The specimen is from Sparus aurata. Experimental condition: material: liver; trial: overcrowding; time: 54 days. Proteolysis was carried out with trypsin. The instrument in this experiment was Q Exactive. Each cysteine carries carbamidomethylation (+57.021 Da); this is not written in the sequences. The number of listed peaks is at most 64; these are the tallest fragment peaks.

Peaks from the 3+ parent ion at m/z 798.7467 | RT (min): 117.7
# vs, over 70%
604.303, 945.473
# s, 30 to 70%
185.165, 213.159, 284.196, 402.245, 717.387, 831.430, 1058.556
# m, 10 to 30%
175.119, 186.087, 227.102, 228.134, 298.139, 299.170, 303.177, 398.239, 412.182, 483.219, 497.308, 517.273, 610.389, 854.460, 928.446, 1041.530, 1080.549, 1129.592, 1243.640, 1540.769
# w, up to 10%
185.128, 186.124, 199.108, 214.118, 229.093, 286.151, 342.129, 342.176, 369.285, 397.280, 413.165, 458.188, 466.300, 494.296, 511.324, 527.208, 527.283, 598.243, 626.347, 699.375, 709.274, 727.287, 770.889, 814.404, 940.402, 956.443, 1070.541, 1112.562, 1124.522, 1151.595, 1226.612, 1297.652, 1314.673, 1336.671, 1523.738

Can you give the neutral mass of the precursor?
2393.218 Da, where the mass equals 3 times (m/z − 1.00728).

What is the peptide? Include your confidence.
1) VIAINVEDPEANALNNISDVQR [99%]

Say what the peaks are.
| m/z | ion |
|---|---|
| 945.473 | y8 |
| 604.303 | y5 |
| 284.196 | b3 |
| 213.159 | b2 |
| 831.430 | y7 |
| 717.387 | y6 |
| 1058.556 | y9 |
| 402.245 | y3 |
| 185.165 | a2 |
| 928.446 | y8-17 |
| 854.460 | b8 |
| 227.102 | internal PE |
| 412.182 | internal PEAN |
| 517.273 | y4 |
| 175.119 | y1 |
| 299.170 | internal AIN |
| 483.219 | internal PEANA |
| 1129.592 | y10 |
| 610.389 | b6 |
| 398.239 | internal AINV |
| 303.177 | y2 |
| 228.134 | internal IN |
| 1243.640 | y11 |
| 186.087 | internal AN |
| 298.139 | internal PEA |
| 1080.549 | b10 |
| 1041.530 | y9-17 |
| 1540.769 | y14 |
| 185.128 | internal IA |
| 1336.671 | b13 |
| 214.118 | internal NV |
| 458.188 | internal NVED |
| 186.124 | internal NV-28 |
| 494.296 | b5-17 |
| 369.285 | a4 |
| 511.324 | b5 |
| 342.176 | internal LNN |
| 397.280 | b4 |
| 229.093 | internal NN |
| 1112.562 | y10-17 |
| 1226.612 | y11-17 |
| 814.404 | y7-17 |
| 770.889 | y14(2+) |
| 1151.595 | b11 |
| 342.129 | internal EDP |
| 1523.738 | y14-17 |
| 199.108 | internal PE-28 |
| 286.151 | y2-17 |
| 1314.673 | y12 |
| 699.375 | y6-18 |
| 1297.652 | y12-17 |
| 413.165 | internal DPEA |